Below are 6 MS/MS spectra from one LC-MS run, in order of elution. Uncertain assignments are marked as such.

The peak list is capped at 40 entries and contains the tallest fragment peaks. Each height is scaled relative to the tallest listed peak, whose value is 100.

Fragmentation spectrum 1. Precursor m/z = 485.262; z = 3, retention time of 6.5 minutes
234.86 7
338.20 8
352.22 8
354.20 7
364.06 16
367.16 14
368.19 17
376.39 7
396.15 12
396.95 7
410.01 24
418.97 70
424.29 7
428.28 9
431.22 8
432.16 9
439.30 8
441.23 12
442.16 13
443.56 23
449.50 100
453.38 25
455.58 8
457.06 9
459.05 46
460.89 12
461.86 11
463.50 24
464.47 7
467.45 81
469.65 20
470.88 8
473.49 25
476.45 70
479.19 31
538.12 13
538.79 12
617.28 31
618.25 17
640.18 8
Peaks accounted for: no ion series assigned
ID: no reliable match

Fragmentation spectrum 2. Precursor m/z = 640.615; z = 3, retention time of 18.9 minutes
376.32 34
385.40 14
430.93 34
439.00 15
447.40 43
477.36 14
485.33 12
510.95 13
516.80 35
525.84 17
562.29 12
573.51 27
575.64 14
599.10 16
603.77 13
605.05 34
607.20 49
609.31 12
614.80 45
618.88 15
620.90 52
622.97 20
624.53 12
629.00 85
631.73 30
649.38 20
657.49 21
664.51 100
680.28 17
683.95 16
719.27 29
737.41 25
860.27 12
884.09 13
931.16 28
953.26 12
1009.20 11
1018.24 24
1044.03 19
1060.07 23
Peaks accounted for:
y1 +K(+229.16)	376.32
y3 +C(+57.02)S	622.97
y4 +G	680.28
y6++ +PV	439.00
y8++ +C(+57.02)C(+57.02)	599.10
b5	884.09
b6 +C(+57.02)	1044.03
b8++ +PV	620.90
b9++ +G	649.38
b7-H2O++	562.29
ID: (+229.16)-SC(+57.02)C(+57.02)SC(+57.02)C(+57.02)PVGC(+57.02)SK(+229.16) (0.80)

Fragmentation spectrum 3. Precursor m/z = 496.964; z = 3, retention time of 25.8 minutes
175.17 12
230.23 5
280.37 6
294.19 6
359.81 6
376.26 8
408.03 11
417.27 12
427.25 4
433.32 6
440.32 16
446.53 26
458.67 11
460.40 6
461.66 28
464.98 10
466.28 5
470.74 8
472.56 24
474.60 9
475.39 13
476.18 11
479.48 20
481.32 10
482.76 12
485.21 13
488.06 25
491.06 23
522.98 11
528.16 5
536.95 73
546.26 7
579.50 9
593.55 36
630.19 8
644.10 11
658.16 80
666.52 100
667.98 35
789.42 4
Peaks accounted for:
y1 +R	175.17
y3 +IE	417.27
y4 +E	546.26
y6 +NE	789.42
b1++ +(+229.16)-K(+229.16)	294.19
b3++ +LN	408.03
b4++ +E	472.56
b5++ +E	536.95
b6++ +I	593.55
b7++ +E	658.16
precursor-H2O+++	491.06
ID: (+229.16)-K(+229.16)LNEEIER (0.95)

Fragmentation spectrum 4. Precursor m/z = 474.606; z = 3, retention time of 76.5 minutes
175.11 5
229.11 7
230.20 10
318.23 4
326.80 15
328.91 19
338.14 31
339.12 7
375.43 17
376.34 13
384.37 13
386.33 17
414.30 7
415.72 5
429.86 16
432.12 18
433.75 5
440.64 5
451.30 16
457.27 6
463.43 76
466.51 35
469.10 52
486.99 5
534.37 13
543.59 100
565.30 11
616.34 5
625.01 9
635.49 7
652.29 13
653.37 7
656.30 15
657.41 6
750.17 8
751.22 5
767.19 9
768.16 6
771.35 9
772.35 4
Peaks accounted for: no ion series assigned
ID: unidentified

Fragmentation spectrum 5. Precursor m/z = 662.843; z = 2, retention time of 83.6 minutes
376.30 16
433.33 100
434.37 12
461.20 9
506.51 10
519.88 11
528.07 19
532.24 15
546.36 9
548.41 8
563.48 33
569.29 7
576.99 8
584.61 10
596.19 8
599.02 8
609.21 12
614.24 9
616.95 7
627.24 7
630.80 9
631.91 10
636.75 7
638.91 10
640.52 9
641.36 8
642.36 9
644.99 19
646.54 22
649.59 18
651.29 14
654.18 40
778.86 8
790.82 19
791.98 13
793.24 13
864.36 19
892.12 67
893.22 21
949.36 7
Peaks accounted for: no ion series assigned
ID: not identified

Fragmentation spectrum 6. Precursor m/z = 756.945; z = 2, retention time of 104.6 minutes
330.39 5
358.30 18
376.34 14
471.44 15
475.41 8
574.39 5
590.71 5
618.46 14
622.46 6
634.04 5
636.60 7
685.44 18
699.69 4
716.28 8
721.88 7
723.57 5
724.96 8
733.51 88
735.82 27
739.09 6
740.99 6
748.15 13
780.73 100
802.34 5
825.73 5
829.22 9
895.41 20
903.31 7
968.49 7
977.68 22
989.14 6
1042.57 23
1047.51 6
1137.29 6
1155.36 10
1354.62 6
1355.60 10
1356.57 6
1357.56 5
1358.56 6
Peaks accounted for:
y1 +K(+229.16)	376.34
y2 +V	475.41
b1 +(+229.16)-Q	358.30
b3 +MF	636.60
b2-H2O	471.44
b3-H2O	618.46
a1	330.39
precursor-H2O++	748.15
ID: (+229.16)-QMFVM(+15.99)RVK(+229.16) (0.60)

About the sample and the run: The sample material stems from Homo sapiens. Sample conditions: run type: fraction series; material: hiPSC-derived pancreatic endocrine cells and adult pancreatic islets (mixed in TMT pool); extract: basic pH reversed-phase peptide fraction. Digestion protease: trypsin. Setup: Orbitrap Fusion, CID. The fragment scans are low resolution (about ±0.5 m/z).